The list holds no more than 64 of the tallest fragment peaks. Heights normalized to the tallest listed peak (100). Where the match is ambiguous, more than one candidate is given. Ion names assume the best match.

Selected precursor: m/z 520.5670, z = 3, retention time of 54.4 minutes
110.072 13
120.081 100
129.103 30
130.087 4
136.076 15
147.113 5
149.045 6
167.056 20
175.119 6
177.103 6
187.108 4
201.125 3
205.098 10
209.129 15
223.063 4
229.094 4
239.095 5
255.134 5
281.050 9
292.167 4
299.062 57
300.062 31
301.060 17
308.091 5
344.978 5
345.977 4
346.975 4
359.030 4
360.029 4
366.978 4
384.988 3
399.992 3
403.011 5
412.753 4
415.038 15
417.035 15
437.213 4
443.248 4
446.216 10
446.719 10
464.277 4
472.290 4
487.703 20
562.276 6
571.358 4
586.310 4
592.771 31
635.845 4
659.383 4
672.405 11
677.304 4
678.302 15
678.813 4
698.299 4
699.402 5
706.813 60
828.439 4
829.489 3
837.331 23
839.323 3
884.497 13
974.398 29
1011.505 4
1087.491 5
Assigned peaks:
110.072 imm. H
120.081 imm. F
175.119 y1
177.103 a2
205.098 b2
229.094 GGN internal
487.703 y7++
562.276 y4
592.771 y9++
677.304 y5
678.302 y11++
698.299 y12-NH3++
706.813 y12++
837.331 y6
974.398 y7
1087.491 y8
Assignment: FGGNPLHC[Carbamidomethyl]DC[Carbamidomethyl]NLR - 99%
Molecular formula: C64H98N22O20S2 | Intensity explained: 45% | Bond coverage: 9 of 12 | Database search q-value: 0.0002 | Measured neutral mass: 1558.679 Da | Residues the ladder does not order: G3-N4, C10-L12

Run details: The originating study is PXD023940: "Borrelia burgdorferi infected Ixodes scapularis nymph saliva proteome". The study identifies saliva proteins secreted by Ixodes scapularis nymph ticks, uninfected or infected with Borrelia burgdorferi, to find candidates linked to Lyme disease transmission. Saliva was collected non-invasively from unfed nymphs, from nymphs fed on rabbits every 12 h through 72 h, and from replete-fed nymphs. Each time point was analysed by LC-MS/MS in triplicate. Recorded for this sample: organism: Ixodes scapularis; material: saliva. The peptides result from digestion with trypsin. The data come from Q Exactive.